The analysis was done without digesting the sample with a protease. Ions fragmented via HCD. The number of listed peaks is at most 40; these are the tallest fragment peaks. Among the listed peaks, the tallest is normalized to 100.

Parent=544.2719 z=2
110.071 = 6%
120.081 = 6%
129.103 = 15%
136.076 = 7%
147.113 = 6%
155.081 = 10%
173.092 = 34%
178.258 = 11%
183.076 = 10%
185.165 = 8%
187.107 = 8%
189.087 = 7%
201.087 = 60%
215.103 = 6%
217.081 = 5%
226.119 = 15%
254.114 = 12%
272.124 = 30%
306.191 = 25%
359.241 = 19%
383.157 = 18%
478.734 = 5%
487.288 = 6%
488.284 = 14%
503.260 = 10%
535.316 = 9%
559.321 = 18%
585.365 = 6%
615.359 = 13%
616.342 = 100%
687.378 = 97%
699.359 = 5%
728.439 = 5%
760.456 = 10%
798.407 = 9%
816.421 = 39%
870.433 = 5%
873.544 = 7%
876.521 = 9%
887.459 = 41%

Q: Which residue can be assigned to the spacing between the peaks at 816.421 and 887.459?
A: A gap of 71.038 fits alanine (A), residue mass 71.037.

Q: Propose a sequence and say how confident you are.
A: EAAEAGAEARL (confidence 0.99)

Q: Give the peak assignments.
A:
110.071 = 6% [?]
120.081 = 6% [?]
129.103 = 15% [?]
136.076 = 7% [?]
147.113 = 6% [?]
155.081 = 10% [?]
173.092 = 34% [a2]
178.258 = 11% [?]
183.076 = 10% [b2-H2O]
185.165 = 8% [?]
187.107 = 8% [?]
189.087 = 7% [?]
201.087 = 60% [b2]
215.103 = 6% [?]
217.081 = 5% [?]
226.119 = 15% [?]
254.114 = 12% [b3-H2O]
272.124 = 30% [b3]
306.191 = 25% [?]
359.241 = 19% [y3]
383.157 = 18% [b4-H2O]
478.734 = 5% [?]
487.288 = 6% [?]
488.284 = 14% [y4]
503.260 = 10% [?]
535.316 = 9% [?]
559.321 = 18% [y5]
585.365 = 6% [?]
615.359 = 13% [?]
616.342 = 100% [y6]
687.378 = 97% [y7]
699.359 = 5% [?]
728.439 = 5% [?]
760.456 = 10% [?]
798.407 = 9% [y8-H2O]
816.421 = 39% [y8]
870.433 = 5% [y9-NH3]
873.544 = 7% [?]
876.521 = 9% [?]
887.459 = 41% [y9]

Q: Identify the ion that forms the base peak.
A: The annotation at m/z 616.342 is y6, which stands for the last 6 residues (GAEARL), charge 1+.

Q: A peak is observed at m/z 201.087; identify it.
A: The identity of the m/z 201.087 peak is b2: the first 2 residues (EA), charge 1+.

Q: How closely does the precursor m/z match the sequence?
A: m/z (calc) = 544.2726; error = -1.2 ppm.

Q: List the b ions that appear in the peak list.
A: b2 and b3.